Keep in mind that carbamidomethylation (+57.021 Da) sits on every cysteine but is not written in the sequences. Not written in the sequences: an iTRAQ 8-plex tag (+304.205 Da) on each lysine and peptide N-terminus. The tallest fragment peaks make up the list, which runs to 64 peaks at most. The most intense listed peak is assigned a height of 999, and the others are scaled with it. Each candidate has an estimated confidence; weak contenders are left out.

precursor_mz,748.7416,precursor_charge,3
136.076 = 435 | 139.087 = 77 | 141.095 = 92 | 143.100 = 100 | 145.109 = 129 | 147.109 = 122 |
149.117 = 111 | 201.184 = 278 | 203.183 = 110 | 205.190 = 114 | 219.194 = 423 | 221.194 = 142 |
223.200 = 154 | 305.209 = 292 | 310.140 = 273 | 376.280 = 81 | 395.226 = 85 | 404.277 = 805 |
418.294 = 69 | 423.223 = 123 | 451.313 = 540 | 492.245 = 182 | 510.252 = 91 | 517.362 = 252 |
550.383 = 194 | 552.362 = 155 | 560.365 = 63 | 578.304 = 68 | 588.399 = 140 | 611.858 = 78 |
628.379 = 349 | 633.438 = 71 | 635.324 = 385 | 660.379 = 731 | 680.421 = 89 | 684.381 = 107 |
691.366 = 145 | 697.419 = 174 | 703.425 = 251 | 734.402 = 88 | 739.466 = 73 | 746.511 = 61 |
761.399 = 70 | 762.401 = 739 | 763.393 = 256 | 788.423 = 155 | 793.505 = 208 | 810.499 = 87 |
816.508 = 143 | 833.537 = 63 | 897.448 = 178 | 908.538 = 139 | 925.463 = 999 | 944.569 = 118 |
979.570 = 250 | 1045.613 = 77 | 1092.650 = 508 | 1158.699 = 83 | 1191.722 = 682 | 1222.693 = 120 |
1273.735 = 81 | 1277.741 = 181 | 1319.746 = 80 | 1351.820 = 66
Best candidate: SANGGAYPPDLSLM[Oxidation]VK - 99%
Modified residues: oxidation on M14
Elemental formula: C85[13C]14H162N24[15N]2O30S
Calculated monoisotopic mass: 2243.2081 Da
Precursor mass error: -2.3 ppm
Matched intensity: 42%
Backbone bonds with an ion: 8 of 15
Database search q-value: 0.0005
Source protein: Cytochrome c domain-containing protein (PTTT1_LOCUS52094, A0A8J9SJG0)
Position in protein: 126-141
Neutral mass: 2243.203 Da
Peak annotations: 136.076 [immonium Y], 305.209 [cleaved tag], 310.140 [internal-PPD], 423.223 [internal-PPDL], 451.313 [y(1)], 510.252 [internal-PPDLS], 550.383 [y(2)], 611.858 [y(8)²⁺], 628.379 [y(9)-CH4SO²⁺], 660.379 [y(9)²⁺], 691.366 [b(5)], 697.419 [y(3)], 734.402 [a(6)], 762.401 [b(6)], 810.499 [y(4)], 833.537 [y(5)-CH4SO], 925.463 [b(7)], 1158.699 [y(8)-CH4SO], 1222.693 [y(8)], 1319.746 [y(9)]

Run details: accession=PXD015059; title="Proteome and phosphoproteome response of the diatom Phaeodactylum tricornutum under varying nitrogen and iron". The sample under study is from Phaeodactylum tricornutum. Sample conditions: material: cells. The peptides result from digestion with trypsin. The data come from LTQ Orbitrap Velos.